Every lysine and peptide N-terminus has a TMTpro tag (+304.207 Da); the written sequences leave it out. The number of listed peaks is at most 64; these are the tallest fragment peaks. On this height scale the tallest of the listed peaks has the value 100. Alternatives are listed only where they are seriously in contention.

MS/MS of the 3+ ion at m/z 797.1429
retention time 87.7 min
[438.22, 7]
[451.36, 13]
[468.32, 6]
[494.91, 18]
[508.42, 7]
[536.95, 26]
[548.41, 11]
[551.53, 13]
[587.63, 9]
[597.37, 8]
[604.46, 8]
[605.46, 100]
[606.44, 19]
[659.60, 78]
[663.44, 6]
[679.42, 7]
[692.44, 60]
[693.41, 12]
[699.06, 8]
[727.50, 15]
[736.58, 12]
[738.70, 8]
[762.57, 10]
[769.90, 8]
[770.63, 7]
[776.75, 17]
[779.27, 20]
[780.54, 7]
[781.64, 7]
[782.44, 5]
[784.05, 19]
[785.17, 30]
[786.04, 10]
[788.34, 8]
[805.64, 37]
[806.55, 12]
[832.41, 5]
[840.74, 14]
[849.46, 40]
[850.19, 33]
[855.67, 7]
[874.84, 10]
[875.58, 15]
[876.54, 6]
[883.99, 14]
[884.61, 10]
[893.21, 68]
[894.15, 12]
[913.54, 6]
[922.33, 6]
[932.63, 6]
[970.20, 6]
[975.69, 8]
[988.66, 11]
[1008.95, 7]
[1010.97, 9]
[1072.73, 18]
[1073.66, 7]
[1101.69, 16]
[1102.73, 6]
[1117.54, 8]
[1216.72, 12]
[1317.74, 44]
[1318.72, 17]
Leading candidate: ETQVILLDTPGIISPGK
Confidence: confident
Close rivals: none close
Theoretical neutral mass: 2388.4125 Da
Error: -2.4 ppm
Protein's organism: Homo sapiens
Residues the ladder does not order: E1-Q3
Marked peaks:
[438.22, 7] (unknown)
[451.36, 13] (y1+)
[468.32, 6] (unknown)
[494.91, 18] (unknown)
[508.42, 7] (y2+)
[536.95, 26] (y8++)
[548.41, 11] (unknown)
[551.53, 13] (b7++)
[587.63, 9] (y9++)
[597.37, 8] (unknown)
[604.46, 8] (unknown)
[605.46, 100] (y3+)
[606.44, 19] (y3+ 13C)
[659.60, 78] (b9++)
[663.44, 6] (b3+)
[679.42, 7] (unknown)
[692.44, 60] (y4+)
[693.41, 12] (y4+ 13C)
[699.06, 8] (b10-H2O++)
[727.50, 15] (b11-H2O++)
[736.58, 12] (b11++)
[738.70, 8] (unknown)
[762.57, 10] (b4+)
[769.90, 8] (unknown)
[770.63, 7] (unknown)
[776.75, 17] (unknown)
[779.27, 20] (unknown)
[780.54, 7] (unknown)
[781.64, 7] (unknown)
[782.44, 5] (unknown)
[784.05, 19] (b12-H2O++)
[785.17, 30] (unknown)
[786.04, 10] (unknown)
[788.34, 8] (unknown)
[805.64, 37] (y5+)
[806.55, 12] (y5+ 13C)
[832.41, 5] (unknown)
[840.74, 14] (b13-H2O++)
[849.46, 40] (b13++)
[850.19, 33] (unknown)
[855.67, 7] (unknown)
[874.84, 10] (unknown)
[875.58, 15] (b5+)
[876.54, 6] (b5+ 13C)
[883.99, 14] (unknown)
[884.61, 10] (unknown)
[893.21, 68] (b14++)
[894.15, 12] (unknown)
[913.54, 6] (unknown)
[922.33, 6] (unknown)
[932.63, 6] (b15-H2O++)
[970.20, 6] (unknown)
[975.69, 8] (y7+)
[988.66, 11] (b6+)
[1008.95, 7] (unknown)
[1010.97, 9] (unknown)
[1072.73, 18] (y8+)
[1073.66, 7] (y8+ 13C)
[1101.69, 16] (b7+)
[1102.73, 6] (b7+ 13C)
[1117.54, 8] (unknown)
[1216.72, 12] (b8+)
[1317.74, 44] (b9+)
[1318.72, 17] (b9+ 13C)

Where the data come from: Sample source (organism): Homo sapiens. Conditions of this sample: strain: HEK293T; material: cultured cells; extract: AHA-labelled newly synthesized proteins, streptavidin enrichment. The enzyme used for digestion was trypsin. The spectra come from Orbitrap Fusion Lumos, and fragmentation was by CID. Fragment masses are of low resolution, good to about 0.5 m/z.